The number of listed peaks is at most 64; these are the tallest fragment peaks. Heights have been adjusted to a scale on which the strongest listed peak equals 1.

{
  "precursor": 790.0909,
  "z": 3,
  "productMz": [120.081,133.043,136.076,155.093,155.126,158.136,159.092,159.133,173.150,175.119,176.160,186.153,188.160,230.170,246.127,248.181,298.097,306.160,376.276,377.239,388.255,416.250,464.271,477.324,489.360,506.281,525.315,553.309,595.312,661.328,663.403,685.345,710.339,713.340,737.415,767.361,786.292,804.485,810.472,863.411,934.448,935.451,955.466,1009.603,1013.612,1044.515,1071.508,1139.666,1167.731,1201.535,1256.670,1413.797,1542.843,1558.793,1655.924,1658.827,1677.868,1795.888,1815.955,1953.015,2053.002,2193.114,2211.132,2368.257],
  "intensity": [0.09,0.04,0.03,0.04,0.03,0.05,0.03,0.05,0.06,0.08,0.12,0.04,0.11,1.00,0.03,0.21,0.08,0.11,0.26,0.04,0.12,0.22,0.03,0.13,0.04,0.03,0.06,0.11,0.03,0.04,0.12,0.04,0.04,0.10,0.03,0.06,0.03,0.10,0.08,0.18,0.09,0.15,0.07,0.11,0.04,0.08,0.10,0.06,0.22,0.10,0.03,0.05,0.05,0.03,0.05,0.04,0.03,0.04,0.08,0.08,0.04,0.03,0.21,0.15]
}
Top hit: (tmt)-WHC(cam)IEMDK(tmt)FWTK(tmt) (high)
Share of listed intensity explained: 55% | Bond coverage: 10 of 11 | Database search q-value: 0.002 | Neutral mass: 2367.251 Da
Ion assignments:
120.081,imm(F)
133.043,imm(C(cam))
159.092,imm(W)
230.170,intact tag
376.276,y1
388.255,a1
416.250,b1
477.324,y2
525.315,a2
553.309,b2
663.403,y3
685.345,a3
713.340,b3
810.472,y4
955.466,b5
1167.731,y5
1201.535,b7
1413.797,y7
1542.843,y8
1558.793,b8
1655.924,y9
1815.955,y10
1953.015,y11
2368.257,precursor

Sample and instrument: Whole animals (pooled for small species); reduction with TCEP, alkylation with IAA, trypsin digestion and TMT 10-plex labelling on SP3 beads; nano-UPLC C18 150-min gradient, chip-based ESI, Q Exactive HCD. Protein digestion was performed with trypsin. Instrument: Q Exactive. The software merged each recognised isotope cluster into one peak at charge 1.